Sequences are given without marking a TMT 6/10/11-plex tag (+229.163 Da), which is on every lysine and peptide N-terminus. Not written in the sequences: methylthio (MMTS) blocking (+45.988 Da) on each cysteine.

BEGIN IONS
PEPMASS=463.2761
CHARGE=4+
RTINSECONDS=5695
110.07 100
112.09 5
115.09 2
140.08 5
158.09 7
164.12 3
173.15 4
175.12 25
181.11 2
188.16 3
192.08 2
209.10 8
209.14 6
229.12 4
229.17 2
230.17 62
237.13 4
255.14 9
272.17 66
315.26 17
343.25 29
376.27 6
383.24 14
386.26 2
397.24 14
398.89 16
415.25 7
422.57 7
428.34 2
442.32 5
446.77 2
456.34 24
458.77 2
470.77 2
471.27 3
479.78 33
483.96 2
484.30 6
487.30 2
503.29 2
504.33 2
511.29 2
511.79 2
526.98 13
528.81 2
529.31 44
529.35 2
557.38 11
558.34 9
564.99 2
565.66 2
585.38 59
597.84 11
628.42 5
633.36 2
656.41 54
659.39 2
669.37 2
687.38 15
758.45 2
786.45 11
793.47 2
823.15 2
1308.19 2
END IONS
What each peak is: 175.12 -> y1, 272.17 -> y2, 415.25 -> y5²⁺, 479.78 -> y6²⁺, 529.31 -> y7²⁺, 597.84 -> y8²⁺, 398.89 -> y8³⁺, 633.36 -> y9²⁺, 422.57 -> y9³⁺, 343.25 -> b1, 456.34 -> b2, 585.38 -> b3, 656.41 -> b4, 793.47 -> b5, 397.24 -> b5²⁺, 446.77 -> b6²⁺, 511.29 -> b7²⁺, 483.96 -> b9³⁺, 526.98 -> b10³⁺, 158.09 -> y1-NH3, 255.14 -> y2-NH3, 470.77 -> y6-H2O²⁺, 315.26 -> a1, 428.34 -> a2, 557.38 -> a3, 628.42 -> a4, 458.77 -> p-H2O⁴⁺, 181.11 -> internal AH-CO, 209.10 -> internal AH, 209.14 -> internal HV-CO, 229.12 -> internal VE, 237.13 -> internal HV, 487.30 -> internal KE, 558.34 -> internal EAK, 687.38 -> internal EAKE, 110.07 -> imm. H, 112.09 -> imm. R-NH3, 230.17 -> tag ion, 511.79 -> b7²⁺ M+1
Top hit: ILEAHVEAKEPR (confidence 0.99)
Mods: only the fixed ones | Theoretical neutral mass: 1849.0827 Da | Precursor error: -4.0 ppm | Intensity explained: 89% | Bonds covered: 10 of 11 | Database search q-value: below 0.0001 | Precursor neutral mass: 1849.075 Da | Order not fixed by the main ion series: A8-K9

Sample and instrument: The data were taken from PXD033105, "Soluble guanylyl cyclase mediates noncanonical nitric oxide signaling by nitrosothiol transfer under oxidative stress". Organisms in this study: Mus musculus and Rattus norvegicus. Enzyme: trypsin. The mass spectrometer was Q Exactive HF.